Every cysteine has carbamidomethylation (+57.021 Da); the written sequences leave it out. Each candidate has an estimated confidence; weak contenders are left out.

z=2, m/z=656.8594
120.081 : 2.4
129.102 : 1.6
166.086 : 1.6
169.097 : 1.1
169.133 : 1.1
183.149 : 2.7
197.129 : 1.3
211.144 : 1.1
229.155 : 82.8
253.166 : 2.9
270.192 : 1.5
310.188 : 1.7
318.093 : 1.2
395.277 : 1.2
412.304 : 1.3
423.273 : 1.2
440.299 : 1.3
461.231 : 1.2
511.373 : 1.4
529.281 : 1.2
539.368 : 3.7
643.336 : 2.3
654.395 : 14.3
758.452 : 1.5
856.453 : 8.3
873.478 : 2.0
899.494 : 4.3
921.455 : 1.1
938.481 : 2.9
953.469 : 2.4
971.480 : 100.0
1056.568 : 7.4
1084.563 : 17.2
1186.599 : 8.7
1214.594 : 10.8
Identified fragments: 229.16 is y2+ | 270.19 is b2+ | 440.30 is b4+ | 539.37 is b5+ | 654.40 is b6+ | 856.45 is b8+ | 971.48 is b9+ | 1084.56 is b10+ | 211.14 is y2-H2O+ | 253.17 is b2-NH3+ | 310.19 is b3-NH3+ | 423.27 is b4-NH3+ | 953.47 is b9-H2O+ | 412.30 is a4+ | 511.37 is a5+ | 1056.57 is a10+ | 318.09 is int. DSD
Call: IRGIVDSDDLPL
Chance of being right: 0.99
Modified residues: none
Monoisotopic mass: 1311.7034 Da
Mass error: +0.6 ppm
Bond coverage: 7 of 11
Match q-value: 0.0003
Source protein: Endoplasmin homolog (enpl-1, Q22235)

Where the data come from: The sample comes from Caenorhabditis elegans. Sample conditions: strain: syp-4::ha(ie29); gfp::cosa-1(meIs8); genotype: HA-tagged SYP-4, GFP-tagged COSA-1; material: meiotic nuclei from germline; time: young adult (48 hours after L1); medium: peptone-enriched nematode growth medium with E. coli OP50; treatment: bait: anti-HA antibody (SYP-4::HA); extract: anti-HA immunoprecipitation, in-gel digestion. Enzyme: chymotrypsin.